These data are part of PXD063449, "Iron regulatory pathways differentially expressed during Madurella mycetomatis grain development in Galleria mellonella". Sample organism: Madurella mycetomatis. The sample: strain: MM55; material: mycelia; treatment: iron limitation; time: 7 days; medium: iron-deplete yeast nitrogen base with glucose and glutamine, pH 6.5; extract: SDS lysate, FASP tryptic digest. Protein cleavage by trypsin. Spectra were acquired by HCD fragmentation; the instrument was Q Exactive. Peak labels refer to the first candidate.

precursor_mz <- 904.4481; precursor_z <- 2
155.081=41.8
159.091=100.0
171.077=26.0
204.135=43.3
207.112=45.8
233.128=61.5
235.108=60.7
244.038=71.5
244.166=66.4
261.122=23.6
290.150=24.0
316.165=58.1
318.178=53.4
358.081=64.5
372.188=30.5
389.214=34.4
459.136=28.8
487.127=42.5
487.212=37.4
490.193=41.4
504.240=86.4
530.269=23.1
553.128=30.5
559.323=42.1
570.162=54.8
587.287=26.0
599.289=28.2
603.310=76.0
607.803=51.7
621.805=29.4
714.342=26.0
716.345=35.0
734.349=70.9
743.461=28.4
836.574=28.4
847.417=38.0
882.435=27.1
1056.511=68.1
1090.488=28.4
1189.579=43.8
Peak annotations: 204.135 y(2), 318.178 y(3), 389.214 y(4), 504.240 y(5), 603.310 y(6), 734.349 y(7), 1189.579 y(12), 372.188 y(4)-NH3, 487.212 y(5)-NH3, 716.345 y(7)-H2O, 171.077 b(2)-H2O, 490.193 int PYGGD
First choice: STLGPYGGDLLMVDANGK (prob. 90%)
PTMs: none
Calculated mass: 1806.8822 Da
Bonds covered: 7 of 17
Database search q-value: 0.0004
Source protein: T-complex protein 1 subunit eta (MMYC01_205392, A0A175W079)
Precursor neutral mass: 1806.882 Da
Order taken from the database: S1-Y6, G7-L11, G17-K18